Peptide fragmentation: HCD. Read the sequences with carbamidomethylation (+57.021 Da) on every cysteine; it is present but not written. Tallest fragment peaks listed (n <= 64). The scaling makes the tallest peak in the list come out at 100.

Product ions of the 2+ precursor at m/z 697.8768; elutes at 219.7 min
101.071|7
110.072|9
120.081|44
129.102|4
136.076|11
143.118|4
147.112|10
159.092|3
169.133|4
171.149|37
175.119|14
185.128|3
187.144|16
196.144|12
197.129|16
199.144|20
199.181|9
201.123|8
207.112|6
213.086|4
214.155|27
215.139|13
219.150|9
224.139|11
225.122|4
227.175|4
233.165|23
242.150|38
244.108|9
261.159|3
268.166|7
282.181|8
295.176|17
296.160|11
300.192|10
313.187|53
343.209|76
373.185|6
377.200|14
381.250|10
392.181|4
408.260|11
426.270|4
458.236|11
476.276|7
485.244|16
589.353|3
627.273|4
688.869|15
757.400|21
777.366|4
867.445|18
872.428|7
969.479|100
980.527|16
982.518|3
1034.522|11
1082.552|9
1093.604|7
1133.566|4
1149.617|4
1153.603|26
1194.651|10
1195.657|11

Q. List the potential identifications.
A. QLALPDWLDPAR (99%)

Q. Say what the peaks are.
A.
101.071,a1
159.092,imm. W
175.119,y1
185.128,int LA
213.086,int PD
214.155,a2
224.139,b2-18
225.122,b2-17
242.150,b2
282.181,int ALP
295.176,b3-18
296.160,b3-17
313.187,b3
343.209,y3
408.260,b4-18
426.270,b4
458.236,y4
485.244,y8^2
688.869,precursor-18^2
757.400,y6
872.428,y7
969.479,y8
1034.522,b9-18
1153.603,y10

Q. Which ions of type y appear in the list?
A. y1, y3, y4, y6, y7, y8 and y10.

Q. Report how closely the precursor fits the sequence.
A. The error is +2.6 ppm relative to the theoretical m/z of 697.8750.